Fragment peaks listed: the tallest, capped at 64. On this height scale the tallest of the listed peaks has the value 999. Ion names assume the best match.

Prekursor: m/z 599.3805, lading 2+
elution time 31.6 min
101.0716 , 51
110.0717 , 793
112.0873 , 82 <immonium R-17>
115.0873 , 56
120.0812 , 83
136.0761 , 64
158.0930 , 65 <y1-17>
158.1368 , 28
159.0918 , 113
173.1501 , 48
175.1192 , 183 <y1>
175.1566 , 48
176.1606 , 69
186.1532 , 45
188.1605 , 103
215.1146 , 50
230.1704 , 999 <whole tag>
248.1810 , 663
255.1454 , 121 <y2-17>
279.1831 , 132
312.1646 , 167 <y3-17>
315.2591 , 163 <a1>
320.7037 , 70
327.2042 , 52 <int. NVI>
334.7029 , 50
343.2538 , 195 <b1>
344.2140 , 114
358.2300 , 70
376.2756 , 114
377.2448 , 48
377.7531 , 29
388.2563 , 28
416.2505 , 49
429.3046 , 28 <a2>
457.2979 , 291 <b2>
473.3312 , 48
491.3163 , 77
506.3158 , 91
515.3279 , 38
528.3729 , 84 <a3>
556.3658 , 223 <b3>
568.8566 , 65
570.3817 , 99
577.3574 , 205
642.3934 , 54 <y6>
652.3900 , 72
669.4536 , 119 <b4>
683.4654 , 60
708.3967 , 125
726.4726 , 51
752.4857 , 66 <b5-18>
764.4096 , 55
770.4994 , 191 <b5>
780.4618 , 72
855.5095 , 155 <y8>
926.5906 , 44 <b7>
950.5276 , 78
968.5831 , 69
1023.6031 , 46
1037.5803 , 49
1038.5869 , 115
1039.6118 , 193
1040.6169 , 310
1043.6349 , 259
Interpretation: [TMT6plex]-LNVITVGPR
Estimated confidence: secure
Formula: C51[13C]4H97N14[15N]O14
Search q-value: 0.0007
Protein: Catalase (CAT, P04040)
Position in protein: 39-47
Organism: Homo sapiens
Measured neutral mass: 1196.746 Da
Order taken from the database: V6-G7

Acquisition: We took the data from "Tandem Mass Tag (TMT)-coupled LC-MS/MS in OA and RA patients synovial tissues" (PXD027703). Organism of origin: Homo sapiens. Sample details: run type: fraction series; material: synovial tissue; mixed groups: rheumatoid arthritis pools and osteoarthritis pools; extract: high pH reversed-phase peptide fraction. Enzyme used for proteolysis: trypsin. Spectra were acquired by HCD fragmentation; the instrument was Q Exactive.